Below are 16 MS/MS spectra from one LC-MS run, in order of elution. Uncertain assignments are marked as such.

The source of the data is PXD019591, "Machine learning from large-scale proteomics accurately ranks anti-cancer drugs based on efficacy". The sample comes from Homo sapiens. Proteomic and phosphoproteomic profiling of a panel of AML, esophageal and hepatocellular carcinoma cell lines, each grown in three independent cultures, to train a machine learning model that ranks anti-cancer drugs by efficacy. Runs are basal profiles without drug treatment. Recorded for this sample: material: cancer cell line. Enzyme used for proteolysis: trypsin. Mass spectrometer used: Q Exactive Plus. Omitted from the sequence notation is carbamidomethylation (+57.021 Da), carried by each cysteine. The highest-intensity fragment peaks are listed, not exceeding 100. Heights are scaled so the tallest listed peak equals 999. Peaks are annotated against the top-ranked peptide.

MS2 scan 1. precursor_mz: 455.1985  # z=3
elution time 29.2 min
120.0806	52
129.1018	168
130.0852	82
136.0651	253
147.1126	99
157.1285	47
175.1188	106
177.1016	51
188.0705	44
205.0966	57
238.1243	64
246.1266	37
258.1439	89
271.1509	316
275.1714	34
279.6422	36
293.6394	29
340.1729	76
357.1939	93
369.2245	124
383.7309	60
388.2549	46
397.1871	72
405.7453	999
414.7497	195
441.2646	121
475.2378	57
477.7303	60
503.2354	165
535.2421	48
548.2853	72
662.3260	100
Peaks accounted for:
b2: 271.1509
y1-H2O: 129.1018
b4-H3PO4: 503.2354
y5: 662.3260
y1: 147.1126
y2-NH3: 258.1439
y1-NH3: 130.0852
b3-H3PO4: 340.1729
y4: 548.2853
y3: 388.2549
y2: 275.1714
Match: RNS(+79.97)YTNCLQK (95%)
Precursor mass error: -1.1 ppm | Intensity explained: 32% | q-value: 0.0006 | From protein: Ras-responsive element-binding protein 1 (RREB1, Q92766) | Position in protein: 1236-1245

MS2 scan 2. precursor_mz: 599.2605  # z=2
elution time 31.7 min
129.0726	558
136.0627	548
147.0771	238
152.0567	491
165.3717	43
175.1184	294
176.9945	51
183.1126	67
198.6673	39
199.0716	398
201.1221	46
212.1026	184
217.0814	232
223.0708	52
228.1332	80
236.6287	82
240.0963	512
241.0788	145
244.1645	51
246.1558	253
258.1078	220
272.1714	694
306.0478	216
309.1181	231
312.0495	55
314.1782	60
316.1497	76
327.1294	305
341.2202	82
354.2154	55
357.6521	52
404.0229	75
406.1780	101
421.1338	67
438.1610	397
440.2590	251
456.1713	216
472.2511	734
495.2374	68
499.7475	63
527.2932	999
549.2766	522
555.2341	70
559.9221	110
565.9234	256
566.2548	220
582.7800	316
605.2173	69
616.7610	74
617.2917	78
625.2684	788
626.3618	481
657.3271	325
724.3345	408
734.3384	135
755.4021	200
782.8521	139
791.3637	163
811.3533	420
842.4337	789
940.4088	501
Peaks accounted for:
y5-H3PO4: 527.2932
y8-H3PO4: 842.4337
y5: 625.2684
y2: 272.1714
b2-H2O: 240.0963
y8: 940.4088
y6-H3PO4: 626.3618
y6: 724.3345
int(SE-H2O): 199.0716
b3-H2O: 327.1294
y1: 175.1184
y4-H3PO4: 440.2590
int(SE): 217.0814
b2: 258.1078
b4-H2O: 456.1713
y7-H3PO4: 755.4021
b2-NH3: 241.0788
int(SEV): 316.1497
b5-H2O: 555.2341
Match: EQSEVSVS(+79.97)PR (98%)
Precursor mass error: -0.8 ppm | Intensity explained: 49% | From protein: Arginine/serine-rich coiled-coil protein 2 (RSRC2, Q7L4I2) | Position in protein: 25-34

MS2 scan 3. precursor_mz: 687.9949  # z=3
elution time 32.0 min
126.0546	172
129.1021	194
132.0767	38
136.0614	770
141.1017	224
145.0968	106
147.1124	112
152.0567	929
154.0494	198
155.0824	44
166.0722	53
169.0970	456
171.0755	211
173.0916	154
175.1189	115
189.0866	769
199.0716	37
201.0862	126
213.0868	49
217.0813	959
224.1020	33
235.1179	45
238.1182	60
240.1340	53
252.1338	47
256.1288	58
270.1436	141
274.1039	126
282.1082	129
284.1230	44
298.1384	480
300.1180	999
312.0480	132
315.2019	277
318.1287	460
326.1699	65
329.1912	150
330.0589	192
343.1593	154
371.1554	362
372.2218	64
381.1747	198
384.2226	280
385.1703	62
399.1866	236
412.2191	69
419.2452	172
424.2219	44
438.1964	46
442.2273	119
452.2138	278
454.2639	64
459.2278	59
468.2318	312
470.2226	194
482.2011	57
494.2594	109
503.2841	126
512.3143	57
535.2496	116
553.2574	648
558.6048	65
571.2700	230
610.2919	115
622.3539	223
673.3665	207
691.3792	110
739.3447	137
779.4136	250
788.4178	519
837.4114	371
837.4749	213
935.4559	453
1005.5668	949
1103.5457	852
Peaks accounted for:
b3-H2O: 300.1180
b2: 217.0813
y10-H3PO4: 1005.5668
y10: 1103.5457
a2: 189.0866
y16-H3PO4++: 788.4178
int(PAE): 298.1384
b3: 318.1287
int(AP): 169.0970
y8: 935.4559
y16++: 837.4114
b4-H2O: 371.1554
y8++: 468.2318
y4-H3PO4: 384.2226
y3: 315.2019
int(ETAP): 399.1866
int(PAETAT): 571.2700
int(AP-CO): 141.1017
int(PAPVEK): 622.3539
y8-H3PO4: 837.4749
int(PAETA): 470.2226
y1-H2O: 129.1021
y8-H3PO4++: 419.2452
int(TA): 173.0916
int(TAP): 270.1436
int(AE): 201.0862
y10-H3PO4++: 503.2841
y5: 610.2919
y1: 147.1124
int(PAPVE): 494.2594
int(TA-CO): 145.0968
int(PVE): 326.1699
int(PVEK): 454.2639
y8-H2O++: 459.2278
y4: 482.2011
y5-H3PO4: 512.3143
int(APA): 240.1340
int(TAP-H2O): 252.1338
int(TA-H2O): 155.0824
b2-H2O: 199.0716
Match: SETAPAETATPAPVEKS(+79.97)PAK (99%)
Precursor mass error: -1.9 ppm | Intensity explained: 66% | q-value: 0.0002 | From protein: Histone H1.5 (H1-5, P16401) | Position in protein: 2-21

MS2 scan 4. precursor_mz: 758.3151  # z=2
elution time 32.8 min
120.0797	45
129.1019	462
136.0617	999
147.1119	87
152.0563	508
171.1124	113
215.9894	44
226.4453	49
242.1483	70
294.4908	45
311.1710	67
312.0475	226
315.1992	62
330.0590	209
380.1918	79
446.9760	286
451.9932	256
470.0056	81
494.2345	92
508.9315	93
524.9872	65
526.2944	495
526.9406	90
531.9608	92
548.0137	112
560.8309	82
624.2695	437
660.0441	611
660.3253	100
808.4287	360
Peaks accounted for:
y5-H3PO4: 526.2944
y1-H2O: 129.1019
y5: 624.2695
y8-H3PO4: 808.4287
b2: 171.1124
int(PGQPN): 494.2345
y1: 147.1119
int(PGQP): 380.1918
b3: 242.1483
b4-H2O: 311.1710
y3-H3PO4: 315.1992
Match: LGASNS(+79.97)PGQPNS(+79.97)VK (80%) / LGAS(+79.97)NSPGQPNS(+79.97)VK (10%)
From protein: RNA-binding protein 25 (RBM25, P49756) | Position in protein: 672-685

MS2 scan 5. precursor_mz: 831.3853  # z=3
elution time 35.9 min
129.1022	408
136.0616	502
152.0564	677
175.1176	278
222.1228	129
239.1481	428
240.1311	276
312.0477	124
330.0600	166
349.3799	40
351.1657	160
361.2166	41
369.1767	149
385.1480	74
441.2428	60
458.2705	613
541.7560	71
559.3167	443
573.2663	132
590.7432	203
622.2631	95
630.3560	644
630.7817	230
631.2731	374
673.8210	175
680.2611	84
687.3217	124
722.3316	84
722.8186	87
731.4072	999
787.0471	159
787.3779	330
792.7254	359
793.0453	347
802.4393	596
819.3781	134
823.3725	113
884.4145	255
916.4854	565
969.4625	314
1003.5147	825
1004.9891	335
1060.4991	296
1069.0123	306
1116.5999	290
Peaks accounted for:
y7: 731.4072
y10: 1003.5147
y6: 630.3560
y4: 458.2705
y8: 802.4393
y9: 916.4854
y5: 559.3167
b2-H2O: 239.1481
b11++: 631.2731
y20-H3PO4++: 1004.9891
y19-H3PO4++: 969.4625
y11: 1116.5999
y1: 175.1176
b2-NH3: 240.1311
y17-H3PO4++: 884.4145
y13++: 673.8210
b3-NH3: 369.1767
b11-H2O++: 622.2631
b12-NH3++: 680.2611
y4-NH3: 441.2428
y3: 361.2166
Match: QKEAGLSQS(+79.97)HDDLSNATATPSVR (50%) / QKEAGLS(+79.97)QSHDDLSNATATPSVR (45%)
From protein: Phospholipid transfer protein C2CD2L (C2CD2L, O14523) | Position in protein: 654-676

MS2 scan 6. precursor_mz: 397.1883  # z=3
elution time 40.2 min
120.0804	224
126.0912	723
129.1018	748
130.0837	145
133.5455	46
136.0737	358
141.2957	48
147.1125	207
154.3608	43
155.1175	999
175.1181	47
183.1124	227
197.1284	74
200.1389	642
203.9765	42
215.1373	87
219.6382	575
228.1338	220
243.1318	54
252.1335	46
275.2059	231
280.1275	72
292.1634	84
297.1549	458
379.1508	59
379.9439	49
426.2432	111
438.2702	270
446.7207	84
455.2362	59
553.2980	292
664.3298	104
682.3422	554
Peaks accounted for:
y1-H2O: 129.1018
int(LN-CO): 200.1389
y3++: 219.6382
y5: 682.3422
b3-H3PO4: 297.1549
immonium Y: 136.0737
y4: 553.2980
y3: 438.2702
y2: 275.2059
b2-H3PO4: 183.1124
int(LN): 228.1338
y1: 147.1125
y1-NH3: 130.0837
y5-H2O: 664.3298
int(LE-CO): 215.1373
int(YK): 292.1634
y7-NH3++: 446.7207
y7++: 455.2362
int(LE): 243.1318
Match: S(+79.97)LNLEDYKK (99%)
Precursor mass error: +0.3 ppm | Intensity explained: 68% | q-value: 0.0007 | From protein: RNA polymerase-associated protein RTF1 homolog (RTF1, Q92541) | Position in protein: 697-705

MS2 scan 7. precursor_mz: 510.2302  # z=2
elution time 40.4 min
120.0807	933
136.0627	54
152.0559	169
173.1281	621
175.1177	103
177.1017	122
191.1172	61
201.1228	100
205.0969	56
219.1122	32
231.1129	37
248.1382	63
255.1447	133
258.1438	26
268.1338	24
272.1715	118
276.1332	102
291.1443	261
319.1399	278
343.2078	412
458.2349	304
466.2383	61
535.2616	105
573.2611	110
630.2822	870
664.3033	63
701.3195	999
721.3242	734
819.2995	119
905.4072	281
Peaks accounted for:
a2: 173.1281
y3: 343.2078
y2-NH3: 255.1447
y2: 272.1715
y1: 175.1177
b2: 201.1228
Match: SIS(+79.97)DPPAPR (85%) / S(+79.97)ISDPPAPR (5%)
Precursor mass error: -2.6 ppm | Intensity explained: 20% | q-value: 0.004 | From protein: Protein ALEX (GNAS, P84996) | Position in protein: 464-472

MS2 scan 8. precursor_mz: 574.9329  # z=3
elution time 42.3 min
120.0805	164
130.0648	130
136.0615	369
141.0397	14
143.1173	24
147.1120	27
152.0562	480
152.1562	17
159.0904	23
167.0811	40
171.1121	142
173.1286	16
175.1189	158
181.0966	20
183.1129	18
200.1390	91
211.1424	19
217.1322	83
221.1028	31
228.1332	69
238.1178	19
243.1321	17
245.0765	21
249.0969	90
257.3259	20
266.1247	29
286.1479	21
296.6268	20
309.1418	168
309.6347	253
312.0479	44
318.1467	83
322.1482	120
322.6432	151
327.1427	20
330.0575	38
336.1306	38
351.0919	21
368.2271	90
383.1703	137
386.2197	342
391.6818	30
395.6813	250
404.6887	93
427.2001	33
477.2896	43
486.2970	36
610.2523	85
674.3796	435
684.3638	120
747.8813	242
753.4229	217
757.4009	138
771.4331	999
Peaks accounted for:
y7: 771.4331
y6: 674.3796
y7++: 386.2197
y7-H2O: 753.4229
immonium F: 120.0805
y1: 175.1189
y3-NH3: 368.2271
b2-NH3: 249.0969
b6-H3PO4: 610.2523
b3-NH3: 336.1306
y4: 486.2970
b2: 266.1247
int(PL): 211.1424
Match: QHSSTS(+79.97)PFPTSTPLR (65%) / QHSS(+79.97)TSPFPTSTPLR (10%) / QHSST(+79.97)SPFPTSTPLR (10%)
From protein: Chromatin assembly factor 1 subunit A (CHAF1A, Q13111) | Position in protein: 305-319

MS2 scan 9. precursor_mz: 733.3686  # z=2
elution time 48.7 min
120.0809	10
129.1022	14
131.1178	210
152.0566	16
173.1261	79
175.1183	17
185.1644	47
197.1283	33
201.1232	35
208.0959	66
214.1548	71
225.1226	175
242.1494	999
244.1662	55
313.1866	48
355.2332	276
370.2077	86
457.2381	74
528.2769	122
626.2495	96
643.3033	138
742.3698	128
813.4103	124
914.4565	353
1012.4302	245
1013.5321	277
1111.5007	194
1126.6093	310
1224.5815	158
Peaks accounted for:
b2: 242.1494
y10-H3PO4: 914.4565
y12-H3PO4: 1126.6093
y11-H3PO4: 1013.5321
b3: 355.2332
y10: 1012.4302
y11: 1111.5007
b2-NH3: 225.1226
y12: 1224.5815
y7-H3PO4: 643.3033
y8-H3PO4: 742.3698
y9-H3PO4: 813.4103
y6-H3PO4: 528.2769
y6: 626.2495
y4-H3PO4: 370.2077
int(VT-CO): 173.1261
y5-H3PO4: 457.2381
a2: 214.1548
y2: 244.1662
y3-H3PO4: 313.1866
int(VT): 201.1232
y1-H2O: 129.1022
Match: IQIVTAVDASGS(+79.97)PK (98%)
Precursor mass error: +0.1 ppm | Intensity explained: 91% | From protein: Nuclear receptor subfamily 2 group C member 2 (NR2C2, P49116) | Position in protein: 35-48

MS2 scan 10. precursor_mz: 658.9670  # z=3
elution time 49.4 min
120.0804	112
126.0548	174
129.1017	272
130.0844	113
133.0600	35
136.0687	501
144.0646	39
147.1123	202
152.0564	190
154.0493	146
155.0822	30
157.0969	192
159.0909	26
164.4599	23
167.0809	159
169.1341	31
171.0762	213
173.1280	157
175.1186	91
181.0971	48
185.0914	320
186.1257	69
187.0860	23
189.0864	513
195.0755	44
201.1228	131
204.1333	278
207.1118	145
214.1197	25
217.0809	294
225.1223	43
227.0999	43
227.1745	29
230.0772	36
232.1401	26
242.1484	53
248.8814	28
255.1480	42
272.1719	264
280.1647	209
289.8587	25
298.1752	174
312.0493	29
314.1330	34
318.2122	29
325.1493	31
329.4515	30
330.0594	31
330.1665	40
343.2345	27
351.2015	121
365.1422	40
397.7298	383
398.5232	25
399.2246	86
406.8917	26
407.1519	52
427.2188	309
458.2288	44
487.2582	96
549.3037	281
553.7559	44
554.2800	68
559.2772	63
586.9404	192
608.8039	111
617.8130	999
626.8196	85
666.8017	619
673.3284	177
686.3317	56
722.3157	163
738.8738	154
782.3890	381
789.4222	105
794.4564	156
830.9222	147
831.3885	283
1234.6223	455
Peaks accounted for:
y11-H3PO4++: 617.8130
y11++: 666.8017
a2: 189.0864
y11-H3PO4: 1234.6223
y14-H3PO4++: 782.3890
int(PS): 185.0914
int(EPSL): 427.2188
b2: 217.0809
y14++: 831.3885
y5: 549.3037
y2: 204.1333
y1-H2O: 129.1017
int(PSL-H2O): 280.1647
y1: 147.1123
int(PS-CO): 157.0969
y15+++: 586.9404
int(PSL): 298.1752
y12-H2O++: 722.3157
int(PS-H2O): 167.0809
int(SL-CO): 173.1280
y13-H3PO4++: 738.8738
y15-H3PO4++: 830.9222
int(SL): 201.1228
y3: 351.2015
y1-NH3: 130.0844
immonium F: 120.0804
y9++: 553.7559
int(EP): 227.0999
int(SLE): 330.1665
b3: 314.1330
Match: SEPSLEPESFRS(+79.97)PTFGK (80%) / SEPSLEPES(+79.97)FRSPTFGK (20%)
From protein: Palmitoyltransferase ZDHHC5 (ZDHHC5, Q9C0B5) | Position in protein: 398-414

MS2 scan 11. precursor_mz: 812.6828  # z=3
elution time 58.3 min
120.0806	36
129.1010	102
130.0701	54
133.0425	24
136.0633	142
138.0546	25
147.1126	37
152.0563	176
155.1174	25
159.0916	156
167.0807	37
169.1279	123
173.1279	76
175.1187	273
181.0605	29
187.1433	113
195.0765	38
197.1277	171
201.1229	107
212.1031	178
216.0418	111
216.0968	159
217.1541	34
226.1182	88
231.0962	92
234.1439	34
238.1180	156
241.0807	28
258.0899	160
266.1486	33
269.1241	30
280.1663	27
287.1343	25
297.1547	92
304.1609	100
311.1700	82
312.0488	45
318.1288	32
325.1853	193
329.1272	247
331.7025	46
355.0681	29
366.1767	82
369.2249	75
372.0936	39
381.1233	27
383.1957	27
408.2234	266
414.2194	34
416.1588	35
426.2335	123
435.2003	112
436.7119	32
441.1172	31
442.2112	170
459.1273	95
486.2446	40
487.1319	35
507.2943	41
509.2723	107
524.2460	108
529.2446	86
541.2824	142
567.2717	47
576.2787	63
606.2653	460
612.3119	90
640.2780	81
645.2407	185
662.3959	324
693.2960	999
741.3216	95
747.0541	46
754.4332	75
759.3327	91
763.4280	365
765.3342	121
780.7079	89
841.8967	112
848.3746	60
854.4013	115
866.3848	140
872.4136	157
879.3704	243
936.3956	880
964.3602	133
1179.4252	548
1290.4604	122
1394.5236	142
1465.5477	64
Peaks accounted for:
y6: 693.2960
y8: 936.3956
y9: 1179.4252
y5: 606.2653
y1: 175.1187
int(PCA): 329.1272
y7: 879.3704
y10-H2O++: 645.2407
b2-H2O: 197.1277
int(PCAL): 442.2112
int(PC): 258.0899
int(SQ): 216.0968
b8: 872.4136
immonium W: 159.0916
y11: 1394.5236
int(PCALV): 541.2824
y10-NH3: 1290.4604
b8-H2O: 854.4013
a2: 187.1433
y3: 435.2003
immonium Y(ph): 216.0418
y2: 304.1609
int(SQY(+79.97)): 459.1273
b7-H2O: 741.3216
int(TE): 231.0962
b7: 759.3327
int(PCALVA): 612.3119
y12: 1465.5477
int(QY(+79.97)): 372.0936
int(SPCA): 416.1588
int(TES): 318.1288
int(SQY(+79.97)-H2O): 441.1172
y2-NH3: 287.1343
immonium C(cam): 133.0425
Match: LTESPCALVASQY(+79.97)GWSGNMER (99%)
Precursor mass error: -0.9 ppm | Intensity explained: 57% | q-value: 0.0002 | From protein: Endoplasmin (HSP90B1, P14625) | Position in protein: 640-660

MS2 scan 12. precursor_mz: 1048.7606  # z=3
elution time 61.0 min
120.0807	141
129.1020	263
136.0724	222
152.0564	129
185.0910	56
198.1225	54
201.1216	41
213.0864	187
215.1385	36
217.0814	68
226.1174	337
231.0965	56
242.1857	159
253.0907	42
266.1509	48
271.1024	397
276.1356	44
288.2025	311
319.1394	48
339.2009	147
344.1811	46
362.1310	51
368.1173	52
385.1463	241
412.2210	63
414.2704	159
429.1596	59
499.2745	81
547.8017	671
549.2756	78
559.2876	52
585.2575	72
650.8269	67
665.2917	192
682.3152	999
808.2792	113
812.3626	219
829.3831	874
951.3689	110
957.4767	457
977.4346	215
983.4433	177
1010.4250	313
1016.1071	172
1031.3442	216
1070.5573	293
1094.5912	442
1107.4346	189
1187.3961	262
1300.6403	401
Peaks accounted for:
y6: 682.3152
y7: 829.3831
y8: 957.4767
y11: 1300.6403
y2: 271.1024
y9: 1070.5573
y3: 385.1463
y7-NH3: 812.3626
b9-H2O: 1031.3442
y6-NH3: 665.2917
int(PD): 213.0864
p-H3PO4+++: 1016.1071
int(LK): 242.1857
immonium F: 120.0807
b9-H3PO4: 951.3689
int(PSINH): 549.2756
y5: 585.2575
b2: 217.0814
y11++: 650.8269
int(PSIN): 412.2210
int(PDSE): 429.1596
int(PS): 185.0910
int(TE): 231.0965
y3-NH3: 368.1173
b3-H2O: 362.1310
int(EIT): 344.1811
y2-H2O: 253.0907
int(SI): 201.1216
int(IT): 215.1385
Match: DTYS(+79.97)DRSGSSS(+79.97)PDSEITELKFPSINHD (20%) / DTYSDRS(+79.97)GSSS(+79.97)PDSEITELKFPSINHD (15%) / DTYSDRSGS(+79.97)SS(+79.97)PDSEITELKFPSINHD (10%) / DTYS(+79.97)DRSGSS(+79.97)SPDSEITELKFPSINHD (5%)

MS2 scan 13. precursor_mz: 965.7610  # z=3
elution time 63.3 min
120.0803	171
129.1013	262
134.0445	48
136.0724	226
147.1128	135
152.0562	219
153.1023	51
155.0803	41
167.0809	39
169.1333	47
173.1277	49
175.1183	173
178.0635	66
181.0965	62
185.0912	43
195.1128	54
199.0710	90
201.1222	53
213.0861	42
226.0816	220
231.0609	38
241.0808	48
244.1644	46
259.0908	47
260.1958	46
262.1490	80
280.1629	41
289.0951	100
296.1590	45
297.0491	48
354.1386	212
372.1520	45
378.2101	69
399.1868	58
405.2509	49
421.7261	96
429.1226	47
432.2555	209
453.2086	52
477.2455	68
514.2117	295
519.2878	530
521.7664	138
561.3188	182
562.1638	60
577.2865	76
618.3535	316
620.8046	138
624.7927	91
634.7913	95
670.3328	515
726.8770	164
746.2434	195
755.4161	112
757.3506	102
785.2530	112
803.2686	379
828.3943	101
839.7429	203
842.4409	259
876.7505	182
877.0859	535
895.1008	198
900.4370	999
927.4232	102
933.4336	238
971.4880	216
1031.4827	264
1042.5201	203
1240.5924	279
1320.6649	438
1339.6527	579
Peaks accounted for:
y13-H3PO4: 1339.6527
y5: 519.2878
y13-H3PO4++: 670.3328
y6: 618.3535
y12-H3PO4: 1240.5924
y19-H3PO4++: 1031.4827
y8: 842.4409
y9: 971.4880
int(ESH): 354.1386
y4: 432.2555
y10: 1042.5201
y1: 175.1183
y14-H3PO4++: 726.8770
y10++: 521.7664
y12-H3PO4++: 620.8046
y7: 755.4161
y8++: 421.7261
y2: 262.1490
y11-H2O++: 577.2865
y7++: 378.2101
y9-H2O++: 477.2455
b2: 201.1222
int(ESHV): 453.2086
a2: 173.1277
b3-H2O: 280.1629
Match: VTPT(+79.97)KESYTEEIVS(+79.97)EAESHVSGISR (60%) / VT(+79.97)PTKESYTEEIVS(+79.97)EAESHVSGISR (25%) / VTPTKES(+79.97)YTEEIVS(+79.97)EAESHVSGISR (10%)
From protein: Deoxynucleotidyltransferase terminal-interacting protein 2 (DNTTIP2, Q5QJE6) | Position in protein: 128-152

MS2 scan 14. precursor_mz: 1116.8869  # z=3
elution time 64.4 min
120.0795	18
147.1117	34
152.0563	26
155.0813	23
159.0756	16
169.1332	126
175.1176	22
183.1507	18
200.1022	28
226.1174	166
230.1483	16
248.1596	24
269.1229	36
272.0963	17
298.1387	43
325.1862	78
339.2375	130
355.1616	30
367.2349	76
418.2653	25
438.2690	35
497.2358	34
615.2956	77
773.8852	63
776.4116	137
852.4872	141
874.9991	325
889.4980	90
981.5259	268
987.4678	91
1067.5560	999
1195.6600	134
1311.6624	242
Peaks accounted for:
b10: 981.5259
y12: 1311.6624
b9: 852.4872
y8-H3PO4: 776.4116
a4: 339.2375
y9: 987.4678
y9-H3PO4: 889.4980
int(PQV): 325.1862
int(PSSTIE): 615.2956
b4: 367.2349
int(EPA): 298.1387
int(LPQV): 438.2690
int(PAEAQ): 497.2358
y1: 147.1117
y4: 418.2653
y2: 248.1596
y2-H2O: 230.1483
Match: LGPVPSSTIEPAEAQSASSDLPQVLSTS(+79.97)TGLTK (30%) / LGPVPSSTIEPAEAQSASSDLPQVLS(+79.97)TSTGLTK (25%) / LGPVPSSTIEPAEAQSASSDLPQVLST(+79.97)STGLTK (20%) / LGPVPSSTIEPAEAQSASSDLPQVLSTST(+79.97)GLTK (15%)

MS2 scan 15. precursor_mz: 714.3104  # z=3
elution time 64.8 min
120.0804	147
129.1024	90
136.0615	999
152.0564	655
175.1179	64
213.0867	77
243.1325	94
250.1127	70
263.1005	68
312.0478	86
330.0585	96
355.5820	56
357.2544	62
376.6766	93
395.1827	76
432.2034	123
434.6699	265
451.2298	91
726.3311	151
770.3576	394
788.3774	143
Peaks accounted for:
y7++: 434.6699
immonium F: 120.0804
b7: 788.3774
y3: 432.2034
b2: 263.1005
y1: 175.1179
Match: FDSPDLLLEAGDPATS(+79.97)PCR (80%) / FDSPDLLLEAGDPAT(+79.97)SPCR (10%)
From protein: F-box/WD repeat-containing protein 5 (FBXW5, Q969U6) | Position in protein: 260-278

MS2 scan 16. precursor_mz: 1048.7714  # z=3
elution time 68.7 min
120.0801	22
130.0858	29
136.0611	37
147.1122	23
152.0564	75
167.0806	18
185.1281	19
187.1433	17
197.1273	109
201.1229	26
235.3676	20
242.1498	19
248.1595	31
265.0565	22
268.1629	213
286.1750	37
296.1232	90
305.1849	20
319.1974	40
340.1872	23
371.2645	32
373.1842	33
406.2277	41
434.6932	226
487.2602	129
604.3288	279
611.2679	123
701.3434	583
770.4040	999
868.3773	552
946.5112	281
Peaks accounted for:
y8-H3PO4: 770.4040
y8: 868.3773
y6: 604.3288
y8++: 434.6932
b3-H2O: 268.1629
b2-H2O: 197.1273
y4: 406.2277
y3: 319.1974
b3: 286.1750
y2: 248.1595
y1-NH3: 130.0858
int(SL): 201.1229
y1: 147.1122
int(PS(+79.97)): 265.0565
int(AL): 185.1281
a2: 187.1433
Match: LTALNDS(+79.97)SLDLSMDSDNSMSVPS(+79.97)PTSATK (20%) / LTALNDSS(+79.97)LDLSMDSDNSMSVPS(+79.97)PTSATK (15%) / LTALNDSSLDLSMDSDNS(+79.97)MSVPS(+79.97)PTSATK (15%) / LTALNDSSLDLS(+79.97)MDSDNSMSVPS(+79.97)PTSATK (10%)